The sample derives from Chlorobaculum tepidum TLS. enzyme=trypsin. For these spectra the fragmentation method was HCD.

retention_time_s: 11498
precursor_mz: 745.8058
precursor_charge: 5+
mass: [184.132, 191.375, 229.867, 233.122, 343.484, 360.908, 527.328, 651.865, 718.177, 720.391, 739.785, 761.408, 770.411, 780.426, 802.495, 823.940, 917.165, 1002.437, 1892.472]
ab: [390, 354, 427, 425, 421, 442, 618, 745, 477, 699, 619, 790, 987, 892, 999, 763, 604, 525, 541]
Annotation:
* 527.328 = y5
* 802.495 = y7
* 651.865 = y12++
* 780.426 = y15++
* 823.940 = y16++
* 770.411 = b13++
* 761.408 = b13-H2O++
Top hit: SRDVILFIDELHTIIGAGGASGSLDASNIFKPALAR
Estimated confidence: about even
Close rivals: -